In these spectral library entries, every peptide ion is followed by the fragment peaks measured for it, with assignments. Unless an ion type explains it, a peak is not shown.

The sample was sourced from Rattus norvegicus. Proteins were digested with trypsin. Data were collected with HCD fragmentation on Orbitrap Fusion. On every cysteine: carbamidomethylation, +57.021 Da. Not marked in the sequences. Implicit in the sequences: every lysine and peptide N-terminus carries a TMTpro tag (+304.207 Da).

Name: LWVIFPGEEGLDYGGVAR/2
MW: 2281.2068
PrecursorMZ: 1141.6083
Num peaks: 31
136.08 3 imm(Y)
158.09 5 y(1)-NH3
175.12 18 y(1)
229.13 3 y(2)-NH3
246.16 3 y(2)
259.09 3 int(EE)
284.12 4 int(PGE)
286.15 5 int(WV)
305.21 35 tag ion
390.30 37 a(1)
413.17 4 int(PGEE)
418.30 100 b(1)
459.27 5 y(5)
576.38 13 a(2)
583.27 3 y(11)++
604.38 61 b(2)
622.33 83 y(6)
675.45 11 a(3)
703.45 59 b(3)
737.36 5 y(7)
788.53 4 a(4)
816.53 31 b(4)
907.46 13 y(9)
935.60 3 a(5)
963.60 9 b(5)
1036.51 6 y(10)
1222.57 5 y(12)
1319.62 27 y(13)
1320.62 37 y(13) isotope
1466.69 9 y(14)
1579.77 7 y(15)
Confidence: confident

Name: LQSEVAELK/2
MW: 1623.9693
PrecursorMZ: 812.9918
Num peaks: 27
216.10 5 int(QS)
305.21 57 tag ion
390.30 48 a(1)
418.30 99 b(1)
444.21 6 int(QSEV)
451.32 100 y(1)
518.36 6 a(2)
546.36 55 b(2)
564.40 56 y(2)
633.39 22 b(3)
675.43 9 y(3)-H2O
693.45 47 y(3)
734.44 16 a(4)
744.42 11 b(4)-H2O
762.43 74 b(4)
764.48 57 y(4)
804.48 7 p-NH3++
833.50 12 a(5)
861.50 65 b(5)
863.55 24 y(5)
932.54 52 b(6)
992.59 14 y(6)
1061.58 70 b(7)
1079.63 20 y(7)
1174.66 21 b(8)
1190.66 5 y(8)-NH3
1207.68 15 y(8)
Confidence: confident

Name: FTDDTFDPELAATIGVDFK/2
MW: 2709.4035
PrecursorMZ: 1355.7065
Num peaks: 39
120.08 5 imm(F)
199.11 5 int(PE-CO)
227.10 21 int(PE)
305.21 48 tag ion
340.19 14 int(PEL)
342.13 7 int(DPE)
411.22 7 int(PELA)
424.29 34 a(1)
451.32 70 y(1)
452.28 75 b(1)
482.26 7 int(PELAA)
553.33 14 b(2)
583.31 5 int(PELAAT)
598.39 100 y(2)
668.36 43 b(3)
713.41 51 y(3)
783.38 70 b(4)
812.48 12 y(4)
851.49 7 y(5)-H2O
856.44 4 a(5)
866.42 6 b(5)-H2O
869.50 60 y(5)
884.43 27 b(5)
982.59 19 y(6)
1003.50 8 a(6)
1013.49 5 b(6)-H2O
1031.50 19 b(6)
1083.64 16 y(7)
1128.51 5 b(7)-H2O
1129.52 6 b(7)-H2O isotope
1146.53 95 b(7)
1154.67 15 y(8)
1225.71 8 y(9)
1372.62 10 b(9)
1373.63 11 b(9) isotope
1485.71 6 b(10)
1486.71 7 b(10) isotope
1564.89 9 y(12)
1565.89 15 y(12) isotope
Confidence: confident

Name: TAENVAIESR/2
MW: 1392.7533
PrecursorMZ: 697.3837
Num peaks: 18
158.09 14 y(1)-NH3
175.12 35 y(1)
245.12 10 y(2)-NH3
262.15 100 y(2)
305.21 65 tag ion
374.17 10 y(3)-NH3
406.26 19 b(1)
414.20 9 int(AENV)
477.30 8 b(2)
504.28 8 y(4)
575.31 12 y(5)
606.34 19 b(3)
688.38 10 p-H2O++
720.38 49 b(4)
788.43 20 y(7)
819.45 21 b(5)
890.49 21 b(6)
988.51 24 y(9)
Confidence: confident